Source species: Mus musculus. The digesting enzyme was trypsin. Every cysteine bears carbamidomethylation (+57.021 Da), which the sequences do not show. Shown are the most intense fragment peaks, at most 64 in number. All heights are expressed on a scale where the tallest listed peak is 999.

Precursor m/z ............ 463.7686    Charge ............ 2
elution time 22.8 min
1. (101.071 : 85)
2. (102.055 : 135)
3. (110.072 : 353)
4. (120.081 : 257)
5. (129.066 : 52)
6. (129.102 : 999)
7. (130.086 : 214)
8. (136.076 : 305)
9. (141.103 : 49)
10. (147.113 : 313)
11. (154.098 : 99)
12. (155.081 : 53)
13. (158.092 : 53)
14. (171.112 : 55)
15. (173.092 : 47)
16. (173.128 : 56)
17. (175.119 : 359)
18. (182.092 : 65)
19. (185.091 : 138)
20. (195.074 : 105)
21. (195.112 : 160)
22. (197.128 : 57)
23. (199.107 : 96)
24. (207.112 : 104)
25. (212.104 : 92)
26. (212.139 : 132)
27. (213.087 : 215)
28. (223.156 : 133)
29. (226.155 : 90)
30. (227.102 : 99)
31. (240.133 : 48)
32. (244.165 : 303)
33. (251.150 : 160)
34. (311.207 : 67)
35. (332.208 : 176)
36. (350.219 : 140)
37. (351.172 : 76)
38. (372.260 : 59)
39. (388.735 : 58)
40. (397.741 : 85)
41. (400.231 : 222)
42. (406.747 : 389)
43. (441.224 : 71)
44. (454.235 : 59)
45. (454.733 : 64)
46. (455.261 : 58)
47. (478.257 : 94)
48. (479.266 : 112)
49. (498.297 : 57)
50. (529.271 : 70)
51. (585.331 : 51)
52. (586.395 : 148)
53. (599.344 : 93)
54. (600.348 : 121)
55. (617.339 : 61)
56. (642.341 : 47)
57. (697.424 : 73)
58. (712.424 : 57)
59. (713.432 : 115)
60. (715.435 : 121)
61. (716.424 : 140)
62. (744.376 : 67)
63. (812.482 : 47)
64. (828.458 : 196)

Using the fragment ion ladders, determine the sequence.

In neutral form, the 2+ precursor at m/z 463.7686 has a mass of 925.523 Da.

With water plus a proton (19.018) as the starting point, the y ladder from the C-terminus reads:
y1 147.113: +128.095 = K
y2 244.165: +97.052 = P
y3 372.260: +128.095 = K
y5 586.395: +214.135 = maybe L/I + T; order not shown
y6 715.435: +129.040 = E
y7 812.482: +97.047 = P
How far from the last y ion to MH+? 114.05 = N

Result: NPE<gap 214.135>KPK, incomplete where a mass is shown.

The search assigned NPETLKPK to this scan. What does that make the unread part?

214.135 Da is TL, whose residues add up to 214.132.
Calculated mass 925.523 Da; observed 925.523 Da.

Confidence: 99%
Interpreted peaks:
m/z 147.113: y1
m/z 244.165: y2
m/z 372.260: y3
m/z 586.395: y5
m/z 715.435: y6
m/z 812.482: y7
m/z 406.747: y7++
m/z 212.104: b2
m/z 129.102: y1-H2O
m/z 130.086: y1-NH3
m/z 226.155: y2-H2O
m/z 697.424: y6-H2O
m/z 397.741: y7-H2O++
m/z 195.074: b2-NH3
m/z 102.055: immonium E